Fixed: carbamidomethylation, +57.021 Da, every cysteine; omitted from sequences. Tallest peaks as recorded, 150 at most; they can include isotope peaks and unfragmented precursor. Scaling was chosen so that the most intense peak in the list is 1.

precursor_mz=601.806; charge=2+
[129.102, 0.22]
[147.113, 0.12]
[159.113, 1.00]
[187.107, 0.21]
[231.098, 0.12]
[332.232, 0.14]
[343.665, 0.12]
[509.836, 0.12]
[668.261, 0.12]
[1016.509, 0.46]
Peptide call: SVTEQYYGKK
Probability correct: 90%
Other contenders: nothing close
Chemical formula: C54H83N13O18
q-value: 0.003
Fragment matches:
129.102,y(1)-18
147.113,y(1)
159.113,a(2)
187.107,b(2)
231.098,int TE
332.232,y(3)
1016.509,y(8)

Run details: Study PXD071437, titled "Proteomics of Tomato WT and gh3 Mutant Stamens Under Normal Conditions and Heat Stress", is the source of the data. organism=Solanum lycopersicum. Recorded for this sample: strain: Micro-Tom; material: stamens from 10 mm floral buds. The protease used was trypsin. Run on Q Exactive.